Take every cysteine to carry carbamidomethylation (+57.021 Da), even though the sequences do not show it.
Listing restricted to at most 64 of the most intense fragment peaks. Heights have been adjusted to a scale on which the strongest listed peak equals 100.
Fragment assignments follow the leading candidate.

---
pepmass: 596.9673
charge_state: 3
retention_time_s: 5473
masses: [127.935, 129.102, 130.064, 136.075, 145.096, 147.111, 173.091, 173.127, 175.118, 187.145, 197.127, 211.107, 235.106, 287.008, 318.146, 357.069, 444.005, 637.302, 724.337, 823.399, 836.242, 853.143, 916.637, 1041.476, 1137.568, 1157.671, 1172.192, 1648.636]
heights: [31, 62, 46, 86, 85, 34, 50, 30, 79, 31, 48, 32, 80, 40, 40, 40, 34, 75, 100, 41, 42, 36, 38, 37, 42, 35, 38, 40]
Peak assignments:
mz,ion
175.118,y1+
637.302,y5+
724.337,y6+
823.399,y7+
1041.476,y9+
173.091,b2+
145.096,a2+
318.146,internal-SMV
What it could be:
* TALFTTISMVSNFSNR, 90%
PTMs: none
Molecular formula: C78H125N21O25S
Calculated mass: 1787.8876 Da
Precursor error: -4.2 ppm
Explained intensity: 37%
Bonds covered: 6 of 15
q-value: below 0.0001
From protein: Membrane-bound lytic murein transglycosylase C (mltC, A0A0K2GB66)
Observed mass: 1787.880 Da
Residues the ladder does not order: T1-A2, L3-I7, S8-M9, N12-N15

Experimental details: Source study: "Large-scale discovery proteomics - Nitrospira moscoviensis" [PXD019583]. Sampled organism(s): Nitrospira moscoviensis. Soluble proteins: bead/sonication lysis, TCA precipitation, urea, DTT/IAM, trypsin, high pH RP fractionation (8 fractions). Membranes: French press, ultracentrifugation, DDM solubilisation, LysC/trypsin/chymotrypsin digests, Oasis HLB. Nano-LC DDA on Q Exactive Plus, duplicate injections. Conditions of this sample: run type: fraction series; strain: M-1; genome: NZ_CP011801.1; material: cells; medium: NOB mineral salts medium with nitrite; setting: membrane bioreactor, steady state; extract: soluble protein fraction, high pH reversed-phase fractionated; fraction: high pH fraction 8. Proteins were proteolysed with trypsin.